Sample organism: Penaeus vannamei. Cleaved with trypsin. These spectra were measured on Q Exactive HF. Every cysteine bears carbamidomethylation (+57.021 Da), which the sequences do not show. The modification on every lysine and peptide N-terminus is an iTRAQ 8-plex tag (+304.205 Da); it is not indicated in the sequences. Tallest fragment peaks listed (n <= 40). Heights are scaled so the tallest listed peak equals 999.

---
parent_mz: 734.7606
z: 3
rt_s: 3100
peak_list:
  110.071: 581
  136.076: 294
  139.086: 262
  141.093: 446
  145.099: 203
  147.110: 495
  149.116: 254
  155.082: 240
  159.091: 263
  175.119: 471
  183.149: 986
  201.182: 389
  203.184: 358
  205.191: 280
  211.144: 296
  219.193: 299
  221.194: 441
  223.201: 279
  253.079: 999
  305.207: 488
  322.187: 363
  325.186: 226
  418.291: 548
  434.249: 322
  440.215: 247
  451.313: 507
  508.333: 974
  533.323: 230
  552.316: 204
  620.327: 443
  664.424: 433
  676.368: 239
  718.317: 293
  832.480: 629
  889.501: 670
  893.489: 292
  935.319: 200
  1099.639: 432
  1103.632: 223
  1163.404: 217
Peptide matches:
* EWLVGPIPINDGVGK, probability 0.99
Modified residues: only the fixed ones
Chemical formula: C88[13C]14H164N24[15N]2O27
Calculated mass: 2201.2670 Da
Mass error: -3.2 ppm
Backbone bonds with an ion: 9 of 14
From protein: Alpha-mannosidase (C7M84_021358, A0A3R7QZR3)
Position in protein: 735-749
Residues whose order the peaks leave open: L3-V4, P6-I7, P8-I9, N10-D11, G12-V13
Interpreted peaks: 159.09 -> imm W; 305.21 -> tag ion; 325.19 -> int(PIN); 434.25 -> b1; 451.31 -> y1; 508.33 -> y2; 552.32 -> y8(2+); 620.33 -> b2; 664.42 -> y4; 832.48 -> b4; 889.50 -> b5; 893.49 -> y6; 1099.64 -> b7; 1103.63 -> y8